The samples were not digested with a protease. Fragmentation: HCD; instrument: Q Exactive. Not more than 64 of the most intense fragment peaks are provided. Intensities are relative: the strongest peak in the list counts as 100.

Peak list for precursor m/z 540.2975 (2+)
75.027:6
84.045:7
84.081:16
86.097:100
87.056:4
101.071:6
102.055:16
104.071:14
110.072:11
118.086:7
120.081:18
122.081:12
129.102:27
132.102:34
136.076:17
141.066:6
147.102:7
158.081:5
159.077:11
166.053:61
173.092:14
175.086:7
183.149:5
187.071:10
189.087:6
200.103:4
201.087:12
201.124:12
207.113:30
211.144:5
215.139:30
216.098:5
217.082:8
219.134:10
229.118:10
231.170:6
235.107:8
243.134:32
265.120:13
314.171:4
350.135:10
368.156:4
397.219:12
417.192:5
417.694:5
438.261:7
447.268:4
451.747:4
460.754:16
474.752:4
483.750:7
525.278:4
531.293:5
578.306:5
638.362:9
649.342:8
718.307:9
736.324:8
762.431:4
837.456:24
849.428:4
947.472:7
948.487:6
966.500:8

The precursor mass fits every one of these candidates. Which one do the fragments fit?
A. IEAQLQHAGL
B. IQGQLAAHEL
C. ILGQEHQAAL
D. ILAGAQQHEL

(A)
The b and y ion matches total 11 for A, 5 for B, 5 for C and 5 for D.

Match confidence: 0.99
Peak assignments:
| m/z | ion |
|---|---|
| 132.102 | y1 +L |
| 397.219 | y4 +HAG |
| 525.278 | y5 +Q |
| 638.362 | y6 +L |
| 837.456 | y8 +AQ |
| 966.500 | y9 +E |
| 483.750 | y9^2+ |
| 243.134 | b2 +IE |
| 314.171 | b3 +A |
| 948.487 | b9 |
| 474.752 | b9^2+ |
| 215.139 | a2 |
| 531.293 | p-18^2+ |
| 84.045 | immonium E-18 |
| 86.097 | immonium L/I |
| 101.071 | immonium Q |
| 102.055 | immonium E |
| 110.072 | immonium H |